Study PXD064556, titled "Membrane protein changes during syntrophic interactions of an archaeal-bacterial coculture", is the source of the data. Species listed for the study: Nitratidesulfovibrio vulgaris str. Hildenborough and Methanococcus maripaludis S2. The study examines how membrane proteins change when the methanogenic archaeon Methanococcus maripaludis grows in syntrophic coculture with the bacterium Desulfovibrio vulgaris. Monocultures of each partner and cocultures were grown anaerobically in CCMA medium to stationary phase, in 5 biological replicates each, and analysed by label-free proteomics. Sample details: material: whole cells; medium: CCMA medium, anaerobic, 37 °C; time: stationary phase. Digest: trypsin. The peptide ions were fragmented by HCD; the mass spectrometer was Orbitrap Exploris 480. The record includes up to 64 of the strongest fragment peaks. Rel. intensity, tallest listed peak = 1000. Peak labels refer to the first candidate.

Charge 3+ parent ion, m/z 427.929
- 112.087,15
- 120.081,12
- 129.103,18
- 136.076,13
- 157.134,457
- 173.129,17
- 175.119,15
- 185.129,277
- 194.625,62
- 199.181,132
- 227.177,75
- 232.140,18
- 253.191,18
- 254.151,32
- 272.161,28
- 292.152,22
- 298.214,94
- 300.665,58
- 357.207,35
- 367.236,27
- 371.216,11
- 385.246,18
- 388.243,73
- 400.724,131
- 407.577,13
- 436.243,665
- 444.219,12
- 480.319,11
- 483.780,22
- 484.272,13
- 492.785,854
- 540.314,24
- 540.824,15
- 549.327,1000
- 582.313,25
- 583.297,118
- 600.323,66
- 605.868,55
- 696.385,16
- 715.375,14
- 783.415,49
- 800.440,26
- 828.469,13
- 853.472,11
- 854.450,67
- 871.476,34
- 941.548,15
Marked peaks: 112.087 immonium R-NH3 | 157.134 a2 | 175.119 y1 | 185.129 b2 | 194.625 y3^2 | 199.181 int(LL-CO) | 227.177 int(LL) | 232.140 y2 | 254.151 int(LAS-H2O) | 272.161 int(LAS) | 292.152 y5-NH3^2 | 298.214 b3 | 300.665 y5^2 | 357.207 y6^2 | 371.216 y3-NH3 | 385.246 int(LLAS) | 388.243 y3 | 400.724 y7^2 | 436.243 y8^2 | 483.780 y9-H2O^2 | 484.272 y9-NH3^2 | 492.785 y9^2 | 549.327 y10^2 | 582.313 y5-H2O | 583.297 y5-NH3 | 600.323 y5 | 605.868 y11^2 | 696.385 y6-NH3 | 783.415 y7-NH3 | 800.440 y7 | 853.472 y8-H2O | 854.450 y8-NH3 | 871.476 y8
Match: ALLLASLPDRGR (prob. 0.99)
PTMs: none; Elemental formula: C56H100N18O16; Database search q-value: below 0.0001